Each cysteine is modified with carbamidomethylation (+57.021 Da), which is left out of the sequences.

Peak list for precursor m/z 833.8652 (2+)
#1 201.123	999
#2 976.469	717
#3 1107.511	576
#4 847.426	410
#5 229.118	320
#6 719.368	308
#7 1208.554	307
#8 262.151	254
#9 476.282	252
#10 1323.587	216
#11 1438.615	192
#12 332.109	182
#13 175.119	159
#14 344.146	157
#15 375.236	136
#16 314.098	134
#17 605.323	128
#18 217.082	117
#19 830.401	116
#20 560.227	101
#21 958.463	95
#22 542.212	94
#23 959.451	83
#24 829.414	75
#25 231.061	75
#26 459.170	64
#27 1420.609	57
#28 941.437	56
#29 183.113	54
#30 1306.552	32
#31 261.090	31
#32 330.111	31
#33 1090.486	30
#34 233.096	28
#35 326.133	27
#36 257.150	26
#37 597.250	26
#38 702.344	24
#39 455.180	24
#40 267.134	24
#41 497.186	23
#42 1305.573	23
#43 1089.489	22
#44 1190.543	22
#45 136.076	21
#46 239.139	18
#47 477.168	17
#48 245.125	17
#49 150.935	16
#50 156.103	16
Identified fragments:
201.123  a2
976.469  y8
1107.511  y9
847.426  y7
229.118  b2
719.368  y6
1208.554  y10
262.151  y2
476.282  y4
1323.587  y11
1438.615  y12
332.109  int(DDT)
175.119  y1
344.146  b3
375.236  y3
314.098  int(DDT-H2O)
605.323  y5
217.082  int(DT)
830.401  y7-NH3
958.463  y8-H2O
542.212  b5-H2O
959.451  y8-NH3
829.414  y7-H2O
231.061  int(DD)
459.170  b4
1420.609  y12-H2O
1306.552  y11-NH3
261.090  int(ME)
1090.486  y9-NH3
233.096  int(TM)
326.133  b3-H2O
702.344  y6-NH3
1305.573  y11-H2O
1089.489  y9-H2O
1190.543  y10-H2O
477.168  int(DTME)
245.125  y2-NH3
Rank 1: DLDDTMEQNETLSR
Estimated confidence: very strong
Alternative assignments: none
Modifications: none
Molecular formula: C65H107N19O30S
Calculated mass: 1665.7152 Da
Precursor mass error: +0.4 ppm
Matched intensity: 94%
Backbone bonds with an ion: 12 of 13
Protein: Myosin motor domain-containing protein (DPMN_026642, A0A9D4RDQ0)
Location: 1799-1812

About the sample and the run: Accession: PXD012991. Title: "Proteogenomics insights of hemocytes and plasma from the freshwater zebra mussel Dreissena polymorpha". In terms of species, the sample is from Dreissena polymorpha. Peptides were produced with trypsin as the protease. Mass spectrometer: Q Exactive.